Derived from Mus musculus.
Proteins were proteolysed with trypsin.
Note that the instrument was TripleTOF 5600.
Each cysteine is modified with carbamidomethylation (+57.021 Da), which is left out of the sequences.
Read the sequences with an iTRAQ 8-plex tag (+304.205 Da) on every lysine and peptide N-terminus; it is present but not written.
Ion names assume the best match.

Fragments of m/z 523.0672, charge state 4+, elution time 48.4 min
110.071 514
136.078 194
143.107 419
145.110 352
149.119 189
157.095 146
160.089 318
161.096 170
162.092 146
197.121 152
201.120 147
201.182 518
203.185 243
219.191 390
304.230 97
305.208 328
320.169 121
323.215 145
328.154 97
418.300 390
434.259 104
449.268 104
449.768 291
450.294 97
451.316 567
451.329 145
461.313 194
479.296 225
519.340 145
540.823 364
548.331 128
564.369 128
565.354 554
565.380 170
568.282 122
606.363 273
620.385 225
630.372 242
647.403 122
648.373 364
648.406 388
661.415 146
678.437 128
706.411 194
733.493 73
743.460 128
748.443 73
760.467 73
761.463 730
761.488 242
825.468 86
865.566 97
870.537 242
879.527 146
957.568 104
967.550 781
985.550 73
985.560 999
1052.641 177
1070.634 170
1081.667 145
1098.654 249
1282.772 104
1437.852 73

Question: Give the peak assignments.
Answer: 451.316 y1 +K; 565.354 y2 +N; 678.437 y3 +L; 418.300 b1 +I; 519.340 b2 +T; 761.463 b4 +EL; 449.768 b5^2 +H; 985.560 b6 +S; 1098.654 b7 +I; 606.363 b8^2 +I; 1282.772 b9 +A; 706.411 b10^2 +E; 548.331 y2-17; 661.415 y3-17; 630.372 b3-18; 743.460 b4-18; 967.550 b6-18; 540.823 b7-18^2; 620.385 a3; 957.568 a6; 110.071 Imm-H

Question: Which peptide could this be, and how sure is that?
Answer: ITELHSIIAELNK (confident)

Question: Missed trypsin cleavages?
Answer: No site was missed.